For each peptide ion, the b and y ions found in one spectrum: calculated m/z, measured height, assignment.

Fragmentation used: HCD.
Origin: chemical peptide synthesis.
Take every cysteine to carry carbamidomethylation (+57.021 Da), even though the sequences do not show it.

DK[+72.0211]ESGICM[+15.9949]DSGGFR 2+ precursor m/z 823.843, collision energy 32
1115.461 , 88 [y10]
1009.396 , 110 [b8]
862.361 , 90 [b7]
785.325 , 159 [y7]
736.787 , 28 [b13 2+]
702.330 , 59 [b6]
638.289 , 216 [y6]
606.231 , 80 [b10 2+]
589.246 , 9 [b5]
562.715 , 60 [b9 2+]
523.262 , 257 [y5]
445.193 , 394 [b3]
436.230 , 217 [y4]
379.209 , 114 [y3]
322.187 , 19 [y2]
316.150 , 831 [b2]
175.119 , 999 [y1]

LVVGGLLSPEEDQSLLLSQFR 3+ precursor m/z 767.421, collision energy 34
1648.818 , 38 [y14]
1561.786 , 68 [y13]
1464.733 , 35 [y12]
1335.690 , 65 [y11]
1209.636 , 41 [b12]
1206.648 , 69 [y10]
1094.609 , 57 [b11]
1091.621 , 99 [y9]
965.567 , 91 [b10]
963.562 , 335 [y8]
876.530 , 315 [y7]
781.396 , 51 [y13 2+]
763.446 , 901 [y6]
739.471 , 115 [b8]
652.439 , 170 [b7]
650.362 , 999 [y5]
539.355 , 184 [b6]
537.278 , 826 [y4]
450.246 , 146 [y3]
426.271 , 52 [b5]
322.187 , 142 [y2]
312.228 , 49 [b3]
213.160 , 399 [b2]
175.119 , 260 [y1]

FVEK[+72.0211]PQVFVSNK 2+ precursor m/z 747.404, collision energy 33
1247.663 , 192 [y10]
1118.620 , 134 [y9]
918.504 , 999 [y8]
900.483 , 58 [b7]
821.452 , 67 [y7]
693.393 , 118 [y6]
594.325 , 137 [y5]
576.303 , 65 [b4]
459.756 , 115 [y8 2+]
447.256 , 158 [y4]
376.187 , 125 [b3]
348.188 , 185 [y3]
261.156 , 106 [y2]
247.144 , 323 [b2]
147.113 , 393 [y1]

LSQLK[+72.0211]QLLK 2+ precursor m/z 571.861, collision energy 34
1029.630 , 748 [y8]
942.598 , 382 [y7]
883.525 , 48 [b7]
814.540 , 999 [y6]
770.441 , 105 [b6]
701.456 , 938 [y5]
642.382 , 45 [b5]
515.319 , 27 [y8 2+]
501.340 , 349 [y4]
471.803 , 52 [y7 2+]
442.266 , 420 [b4]
407.773 , 31 [y6 2+]
373.281 , 238 [y3]
351.231 , 24 [y5 2+]
329.182 , 422 [b3]
260.197 , 384 [y2]
201.123 , 276 [b2]
147.113 , 545 [y1]

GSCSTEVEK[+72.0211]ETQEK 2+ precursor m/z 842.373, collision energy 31
1537.632 , 87 [b13]
1379.654 , 617 [y11]
1292.622 , 298 [y10]
1191.574 , 547 [y9]
1062.531 , 999 [y8]
963.463 , 849 [y7]
850.325 , 12 [b8]
769.320 , 51 [b13 2+]
634.304 , 537 [y5]
622.214 , 30 [b6]
596.291 , 117 [y9 2+]
590.245 , 260 [b10 2+]
505.262 , 330 [y4]
404.214 , 480 [y3]
305.091 , 166 [b3]
276.155 , 289 [y2]
147.113 , 554 [y1]
145.061 , 172 [b2]

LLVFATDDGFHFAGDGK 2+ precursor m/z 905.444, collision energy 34
1606.754 , 11 [b15]
1583.713 , 63 [y15]
1484.644 , 193 [y14]
1337.576 , 232 [y13]
1266.539 , 258 [y12]
1216.600 , 19 [b11]
1165.491 , 120 [y11]
1050.464 , 118 [y10]
935.437 , 201 [y9]
878.416 , 27 [y8]
742.826 , 66 [y14 2+]
731.347 , 215 [y7]
669.291 , 36 [y13 2+]
633.773 , 55 [y12 2+]
594.288 , 202 [y6]
525.736 , 17 [y10 2+]
473.312 , 23 [b4]
468.222 , 12 [y9 2+]
447.220 , 162 [y5]
376.183 , 109 [y4]
326.244 , 213 [b3]
319.161 , 37 [y3]
227.175 , 999 [b2]
204.134 , 196 [y2]
147.113 , 44 [y1]

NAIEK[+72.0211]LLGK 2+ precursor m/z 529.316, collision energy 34
943.582 , 226 [y8]
630.419 , 999 [y5]
628.330 , 95 [b5]
430.302 , 362 [y4]
428.214 , 152 [b4]
317.218 , 17 [y3]
315.713 , 21 [y5 2+]
147.113 , 310 [y1]

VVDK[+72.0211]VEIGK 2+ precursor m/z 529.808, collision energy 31
959.541 , 72 [y8]
860.472 , 479 [y7]
855.482 , 4 [b7]
745.445 , 121 [y6]
742.398 , 27 [b6]
613.356 , 21 [b5]
545.329 , 390 [y5]
480.274 , 24 [y8 2+]
446.261 , 410 [y4]
430.740 , 21 [y7 2+]
428.245 , 174 [b7 2+]
373.226 , 35 [y6 2+]
317.218 , 359 [y3]
314.171 , 140 [b3]
204.134 , 383 [y2]
199.144 , 775 [b2]
147.113 , 999 [y1]